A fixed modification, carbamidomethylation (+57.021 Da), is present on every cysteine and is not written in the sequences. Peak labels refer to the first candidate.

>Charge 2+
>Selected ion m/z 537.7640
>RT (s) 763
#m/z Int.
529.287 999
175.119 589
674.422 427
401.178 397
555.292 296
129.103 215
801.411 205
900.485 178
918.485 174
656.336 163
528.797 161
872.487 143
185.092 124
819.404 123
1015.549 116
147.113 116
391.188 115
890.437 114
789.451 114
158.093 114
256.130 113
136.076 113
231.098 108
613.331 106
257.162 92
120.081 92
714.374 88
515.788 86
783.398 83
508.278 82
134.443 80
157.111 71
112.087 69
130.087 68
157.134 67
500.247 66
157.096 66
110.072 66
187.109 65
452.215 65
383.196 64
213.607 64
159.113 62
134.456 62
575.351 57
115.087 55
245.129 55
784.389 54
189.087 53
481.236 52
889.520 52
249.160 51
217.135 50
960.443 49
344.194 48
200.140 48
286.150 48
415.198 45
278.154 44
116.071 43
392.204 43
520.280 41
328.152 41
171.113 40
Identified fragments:
m/z 175.119: y1
m/z 555.292: y5
m/z 656.336: y6
m/z 819.404: y7
m/z 890.437: y8
m/z 185.092: b2
m/z 256.130: b3
m/z 157.111: y1-H2O
m/z 158.093: y1-NH3
m/z 401.178: b4-H2O
m/z 157.096: a2
m/z 112.087: immonium R-NH3
m/z 136.076: immonium Y
Rank 1: SPAYTPPEGR, very strong, 99%
PTMs: none
Monoisotopic mass: 1073.5142 Da
Precursor error: -0.7 ppm
Matched intensity: 30%
Cleavages seen: 5 of 9
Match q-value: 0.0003
Protein's organism: Danio rerio
Precursor neutral mass: 1073.513 Da
Peptide ends: one end was not made by the enzyme
Residues whose order the peaks leave open: S1-P2, P6-G9

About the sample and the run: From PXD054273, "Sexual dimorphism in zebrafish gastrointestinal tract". Taxon: Danio rerio. Digestion: trypsin. Fragmentation was carried out by HCD, with Q Exactive HF as the instrument.